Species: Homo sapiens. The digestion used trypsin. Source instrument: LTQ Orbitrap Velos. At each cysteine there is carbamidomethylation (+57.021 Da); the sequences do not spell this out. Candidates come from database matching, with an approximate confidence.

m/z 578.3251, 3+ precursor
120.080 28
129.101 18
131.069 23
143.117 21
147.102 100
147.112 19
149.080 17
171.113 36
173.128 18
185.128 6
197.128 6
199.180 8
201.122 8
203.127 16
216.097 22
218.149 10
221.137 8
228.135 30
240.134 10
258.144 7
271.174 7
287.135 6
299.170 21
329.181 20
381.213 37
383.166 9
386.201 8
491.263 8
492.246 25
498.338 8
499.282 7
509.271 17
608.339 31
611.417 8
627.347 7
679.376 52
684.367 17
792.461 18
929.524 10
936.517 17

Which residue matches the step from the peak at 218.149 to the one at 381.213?
The spacing of 163.064 matches tyrosine (Y), whose residue mass is 163.063.

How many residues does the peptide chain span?
Number of residues: 19.

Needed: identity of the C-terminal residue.
Lysine (K)

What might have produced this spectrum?
  VAISGAAGGLGSLAVQYAK: 0.98

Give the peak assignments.
679.376 = y6, 381.213 = y3, 171.113 = b2, 608.339 = y5, 228.135 = internal-VQ, 492.246 = y4-NH3, 216.097 = internal-SGA, 299.170 = internal-AVQ, 143.117 = a2, 329.181 = internal-AISG, 147.112 = y1, 792.461 = y7, 129.101 = y1-H2O, 509.271 = y4, 936.517 = y9, 684.367 = b9, 218.149 = y2, 240.134 = internal-ISG-H2O, 201.122 = y2-NH3, 491.263 = y4-H2O, 499.282 = b6, 258.144 = internal-ISG, 627.347 = b8, 185.128 = internal-AI, 287.135 = internal-SGAA